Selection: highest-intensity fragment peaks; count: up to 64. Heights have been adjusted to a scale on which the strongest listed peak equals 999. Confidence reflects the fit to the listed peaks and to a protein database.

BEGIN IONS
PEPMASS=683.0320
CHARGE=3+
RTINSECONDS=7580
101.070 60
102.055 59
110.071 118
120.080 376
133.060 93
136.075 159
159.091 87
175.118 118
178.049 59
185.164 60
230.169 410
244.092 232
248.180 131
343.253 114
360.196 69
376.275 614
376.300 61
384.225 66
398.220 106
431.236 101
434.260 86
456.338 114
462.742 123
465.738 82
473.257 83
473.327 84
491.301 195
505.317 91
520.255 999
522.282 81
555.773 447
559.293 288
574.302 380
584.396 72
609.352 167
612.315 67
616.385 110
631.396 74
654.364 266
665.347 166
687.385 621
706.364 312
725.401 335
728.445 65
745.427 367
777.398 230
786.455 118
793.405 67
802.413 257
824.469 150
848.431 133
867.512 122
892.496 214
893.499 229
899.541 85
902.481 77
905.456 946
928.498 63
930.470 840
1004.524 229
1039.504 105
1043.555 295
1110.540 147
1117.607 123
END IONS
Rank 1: (+229.16)-LHEWEDALVAYDK(+229.16) - firm
Molecular formula: C89[13C]8H145N19[15N]2O27
Bonds covered: 11 of 12
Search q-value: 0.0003
Taxon: Felis catus
Measured neutral mass: 2046.074 Da
Residues whose order the peaks leave open: H2-E3
Fragment assignments: 376.275 = y1, 491.301 = y2, 654.364 = y3, 725.401 = y4, 824.469 = y5, 343.253 = b1, 609.352 = b3, 398.220 = b4^2, 462.742 = b5^2, 1039.504 = b6, 520.255 = b6^2, 1110.540 = b7, 555.773 = b7^2, 612.315 = b8^2, 102.055 = imm. E, 110.071 = imm. H, 136.075 = imm. Y, 159.091 = imm. W, 230.169 = tag ion

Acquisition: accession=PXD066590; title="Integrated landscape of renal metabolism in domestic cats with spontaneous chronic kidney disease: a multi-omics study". The sample derives from Felis catus. Tissue bead-beaten in RIPA, spiked with beta-lactoglobulin, reduced, alkylated, acetone precipitated, trypsin/Lys-C digested, TMT 6-plex labelled, pooled, RP and SCX cleaned; nanoLC-MS/MS on Orbitrap Fusion Lumos, three injections per TMT set. Conditions of this sample: material: kidney cortex. Protease for the digest: trypsin. Acquisition was done on Orbitrap Fusion Lumos.